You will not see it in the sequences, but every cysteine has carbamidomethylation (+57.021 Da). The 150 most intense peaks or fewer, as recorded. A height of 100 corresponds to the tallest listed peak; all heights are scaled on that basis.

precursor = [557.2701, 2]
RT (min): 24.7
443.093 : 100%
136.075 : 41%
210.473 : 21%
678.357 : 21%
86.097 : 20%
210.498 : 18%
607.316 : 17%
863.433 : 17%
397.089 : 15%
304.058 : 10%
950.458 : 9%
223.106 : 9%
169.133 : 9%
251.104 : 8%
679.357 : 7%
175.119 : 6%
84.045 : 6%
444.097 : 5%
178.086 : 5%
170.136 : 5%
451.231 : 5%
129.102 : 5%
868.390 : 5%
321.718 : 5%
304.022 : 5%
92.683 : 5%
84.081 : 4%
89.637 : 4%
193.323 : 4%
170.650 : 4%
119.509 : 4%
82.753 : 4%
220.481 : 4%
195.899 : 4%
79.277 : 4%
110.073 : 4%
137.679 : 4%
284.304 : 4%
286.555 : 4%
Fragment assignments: 175.12: y1 | 451.23: y3 | 607.32: y5 | 678.36: y6 | 863.43: y8 | 950.46: y9 | 251.10: b2 | 223.11: a2 | 84.05: imm E-H2O | 136.08: imm Y | 679.36: y6 iso1
Peptide call: YSGQAGVFER, probability 0.99
Molecular formula: C49H72N14O16
Theoretical neutral mass: 1112.5251 Da
Precursor mass error: +0.5 ppm
Explained intensity: 34%
Bond coverage: 6 of 9
Protein's organism: Toxoplasma gondii
Neutral mass: 1112.526 Da
Stretches of unproven order: G3-Q4, G6-V7, F8-E9

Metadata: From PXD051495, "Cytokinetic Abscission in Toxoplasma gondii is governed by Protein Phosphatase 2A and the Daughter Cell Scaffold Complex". The biological material was derived from Toxoplasma gondii. The study characterizes a predicted protein phosphatase 2A complex (PP2A-2) and Daughter Cell Scaffold proteins needed for cytokinetic abscission in Toxoplasma gondii tachyzoites. Co-immunoprecipitation of epitope-tagged PP2A-A2 (myc) and PP2A-C2 (Ty) from conditional knockdown strains, with the parental DiCre strain as control, was analysed by mass spectrometry to find interacting partners, in one biological replicate; the soluble input fraction was also analysed. The digestion used trypsin. These spectra were measured on Q Exactive HF.